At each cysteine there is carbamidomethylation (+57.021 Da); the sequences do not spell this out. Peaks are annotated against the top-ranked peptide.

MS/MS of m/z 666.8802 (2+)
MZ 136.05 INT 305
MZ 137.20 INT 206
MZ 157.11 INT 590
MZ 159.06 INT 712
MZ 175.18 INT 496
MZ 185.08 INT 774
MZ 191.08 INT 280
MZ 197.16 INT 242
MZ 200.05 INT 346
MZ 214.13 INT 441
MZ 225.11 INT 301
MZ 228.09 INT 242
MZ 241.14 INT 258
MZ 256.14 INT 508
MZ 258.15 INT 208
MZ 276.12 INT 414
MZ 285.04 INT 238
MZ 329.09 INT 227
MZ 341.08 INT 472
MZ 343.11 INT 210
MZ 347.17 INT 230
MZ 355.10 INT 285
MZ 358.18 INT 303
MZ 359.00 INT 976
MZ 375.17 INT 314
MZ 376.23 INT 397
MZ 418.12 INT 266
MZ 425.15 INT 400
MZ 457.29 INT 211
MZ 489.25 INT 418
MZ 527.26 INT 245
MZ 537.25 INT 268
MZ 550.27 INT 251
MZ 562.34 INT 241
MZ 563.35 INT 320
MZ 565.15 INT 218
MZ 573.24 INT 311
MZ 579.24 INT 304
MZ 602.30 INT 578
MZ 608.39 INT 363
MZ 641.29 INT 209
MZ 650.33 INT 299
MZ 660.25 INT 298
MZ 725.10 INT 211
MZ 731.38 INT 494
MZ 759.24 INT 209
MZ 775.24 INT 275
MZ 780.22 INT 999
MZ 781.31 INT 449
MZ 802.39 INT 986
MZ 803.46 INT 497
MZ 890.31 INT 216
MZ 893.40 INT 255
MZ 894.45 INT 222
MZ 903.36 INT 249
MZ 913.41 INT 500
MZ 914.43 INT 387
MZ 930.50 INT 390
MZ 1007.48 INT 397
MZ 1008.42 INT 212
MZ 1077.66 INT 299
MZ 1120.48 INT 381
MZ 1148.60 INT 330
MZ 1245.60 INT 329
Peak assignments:
ion	m/z
y3 +QTK	376.23
y4 +L	489.25
y6 +EI	731.38
y7 +A	802.39
y8 +Q	930.50
y9 +F	1077.66
y10 +A	1148.60
b2 +IA	185.08
b3 +A	256.14
a2	157.11
a3	228.09
a4	375.17
y5 or b6	602.30
y7 isotope	803.46
Best hit: IAAFQAEILQTK (99%)
Modified residues: none; Calculated monoisotopic mass: 1331.7449 Da; Mass error: +0.7 ppm; Intensity explained: 29%; Cleavages seen: 7 of 11; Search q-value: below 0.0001; Protein's organism: Trichodesmium erythraeum; Neutral mass: 1331.746 Da

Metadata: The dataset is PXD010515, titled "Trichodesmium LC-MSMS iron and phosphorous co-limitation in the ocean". Organism of origin: Trichodesmium erythraeum IMS101. Sample details: strain: IMS101. The proteins were cleaved with trypsin. Run on Orbitrap Fusion. MS2 resolution: low (0.5 m/z tolerance).